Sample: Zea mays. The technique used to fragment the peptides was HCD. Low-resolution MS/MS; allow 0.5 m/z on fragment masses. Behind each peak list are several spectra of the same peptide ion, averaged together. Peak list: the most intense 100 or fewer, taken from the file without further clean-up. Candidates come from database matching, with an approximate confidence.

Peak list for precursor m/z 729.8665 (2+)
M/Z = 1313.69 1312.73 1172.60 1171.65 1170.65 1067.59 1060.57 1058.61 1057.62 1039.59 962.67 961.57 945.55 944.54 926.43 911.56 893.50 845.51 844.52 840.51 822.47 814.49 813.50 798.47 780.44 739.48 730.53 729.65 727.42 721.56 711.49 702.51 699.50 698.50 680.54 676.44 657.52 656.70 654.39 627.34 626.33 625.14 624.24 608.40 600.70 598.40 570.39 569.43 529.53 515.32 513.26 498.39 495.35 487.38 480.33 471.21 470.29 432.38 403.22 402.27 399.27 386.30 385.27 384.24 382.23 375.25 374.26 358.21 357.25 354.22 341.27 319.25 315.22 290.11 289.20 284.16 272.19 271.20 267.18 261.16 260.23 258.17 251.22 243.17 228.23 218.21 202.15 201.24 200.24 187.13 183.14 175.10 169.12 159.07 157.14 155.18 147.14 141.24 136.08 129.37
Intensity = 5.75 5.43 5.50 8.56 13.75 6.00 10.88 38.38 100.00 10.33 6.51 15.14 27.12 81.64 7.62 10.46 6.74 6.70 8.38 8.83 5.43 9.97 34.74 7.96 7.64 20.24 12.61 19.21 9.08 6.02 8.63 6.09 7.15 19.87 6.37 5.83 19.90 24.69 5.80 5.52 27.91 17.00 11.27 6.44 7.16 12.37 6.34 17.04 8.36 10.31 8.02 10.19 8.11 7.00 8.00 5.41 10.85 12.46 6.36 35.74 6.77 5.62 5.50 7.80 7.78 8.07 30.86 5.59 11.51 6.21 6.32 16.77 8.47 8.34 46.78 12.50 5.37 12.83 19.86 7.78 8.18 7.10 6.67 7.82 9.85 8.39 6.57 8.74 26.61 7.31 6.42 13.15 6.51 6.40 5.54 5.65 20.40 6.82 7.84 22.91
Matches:
#1 SSNILMDEHLTAK | 0.99
Modified residues: none
Monoisotopic mass: 1457.7184 Da
Explained intensity: 52%
Bonds covered: 11 of 12
Fragment matches: y1 or a2 (147.14), b2-H2O (157.14), b2 (175.10), y2-H2O (200.24), y2 (218.21), b3-H2O (271.20), b3 (289.20), y3 (319.25), a4 (374.26), b4-H2O (384.24), b4 (402.27), b4 iso1 (403.22), y4 (432.38), a5 (487.38), b5-NH3 (498.39), b5 (515.32), y9²⁺ (529.53), y5 (569.43), y5 iso1 (570.39), y6-H2O (680.54), y6 (698.50), y6 iso1 (699.50), y7 (813.50), y7 iso1 (814.49), y8-H2O (926.43), y8 (944.54), y8 iso1 (945.55), y9-H2O (1039.59), y9 (1057.62), y9 iso1 (1058.61), y10 (1170.65), y10 iso1 (1171.65), b12 (1312.73)